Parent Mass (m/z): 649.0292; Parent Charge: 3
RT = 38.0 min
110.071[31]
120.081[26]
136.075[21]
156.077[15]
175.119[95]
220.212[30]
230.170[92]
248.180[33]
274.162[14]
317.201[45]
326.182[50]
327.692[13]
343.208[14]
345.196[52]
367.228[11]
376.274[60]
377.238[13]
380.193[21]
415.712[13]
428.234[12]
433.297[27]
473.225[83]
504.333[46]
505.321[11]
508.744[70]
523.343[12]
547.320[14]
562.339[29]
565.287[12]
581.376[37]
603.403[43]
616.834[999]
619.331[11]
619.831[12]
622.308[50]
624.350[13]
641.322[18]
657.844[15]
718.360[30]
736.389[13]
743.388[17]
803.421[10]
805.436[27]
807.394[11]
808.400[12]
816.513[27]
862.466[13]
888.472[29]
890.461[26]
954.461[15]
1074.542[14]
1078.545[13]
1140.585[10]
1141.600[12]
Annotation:
376.274 y1 +K(tmt)
433.297 y2 +G
504.333 y3 +A
603.403 y4 +V
816.513 y7 +GGV
377.238 b1 +(tmt)-F
380.193 b5++
415.712 b6++ +A
473.225 b7++ +D
508.744 b8++ +A
565.287 b9++ +L
622.308 b11++ +GG
110.071 imm(H)
120.081 imm(F)
230.170 cleaved tag
Possible identities:
1) (tmt)-FMGGHADALGGVVAGK(tmt)	near certain
Cleavages seen: 11 of 15
Source protein: Cystathionine gamma-synthase family protein (E8L03_07280, A0ABX6NDU8)
Organism: Oceanidesulfovibrio marinus
Observed mass: 1944.066 Da
Residues whose order the peaks leave open: M2-H5
Probable second peptide in the scan: (tmt)-DM(ox)PFAFPAR [z=2] - y1 175.119, y3 343.208, y7 805.436, b5 807.394, b6 954.461

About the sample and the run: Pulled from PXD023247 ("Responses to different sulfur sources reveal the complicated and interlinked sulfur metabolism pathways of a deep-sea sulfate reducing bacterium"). This sample is of Oceanidesulfovibrio marinus origin. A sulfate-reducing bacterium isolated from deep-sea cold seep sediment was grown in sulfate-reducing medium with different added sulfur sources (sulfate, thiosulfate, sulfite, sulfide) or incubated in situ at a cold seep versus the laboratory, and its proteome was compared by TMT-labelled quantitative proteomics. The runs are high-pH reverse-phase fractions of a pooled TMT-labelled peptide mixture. Experimental condition: run type: fraction series; strain: CS1; material: cells. Enzymatic digestion was performed using trypsin. The instrument in this experiment was Q Exactive Plus; ions were fragmented by HCD.